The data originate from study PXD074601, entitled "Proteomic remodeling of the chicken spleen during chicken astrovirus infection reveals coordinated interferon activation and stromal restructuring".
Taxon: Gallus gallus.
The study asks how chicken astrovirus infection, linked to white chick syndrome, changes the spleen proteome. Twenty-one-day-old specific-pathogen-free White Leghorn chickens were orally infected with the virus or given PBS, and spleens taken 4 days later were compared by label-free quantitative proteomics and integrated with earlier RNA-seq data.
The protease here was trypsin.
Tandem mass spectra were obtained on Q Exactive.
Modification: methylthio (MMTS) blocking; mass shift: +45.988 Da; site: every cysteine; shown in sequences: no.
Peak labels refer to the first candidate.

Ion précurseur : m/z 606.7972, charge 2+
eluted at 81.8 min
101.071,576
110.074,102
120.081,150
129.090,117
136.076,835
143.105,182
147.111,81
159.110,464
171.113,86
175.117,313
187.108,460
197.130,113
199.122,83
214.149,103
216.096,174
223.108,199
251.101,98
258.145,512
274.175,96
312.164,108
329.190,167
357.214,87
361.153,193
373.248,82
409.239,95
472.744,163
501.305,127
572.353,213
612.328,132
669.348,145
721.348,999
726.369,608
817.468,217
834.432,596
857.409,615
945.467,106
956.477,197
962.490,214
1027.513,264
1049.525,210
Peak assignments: {"y1 +R": 175.12, "y4 +QVV": 501.31, "y5 +A": 572.35, "y6 +C": 721.35, "y7 +I": 834.43, "y8 +Q": 962.49, "y9 +S": 1049.53, "b2 +YS": 251.10, "y8-17": 945.47, "b3-18": 361.15, "a2": 223.11, "Q immonium": 101.07, "Y immonium": 136.08}
Leading candidate: YSQICAQVVR
Match probability: 0.99
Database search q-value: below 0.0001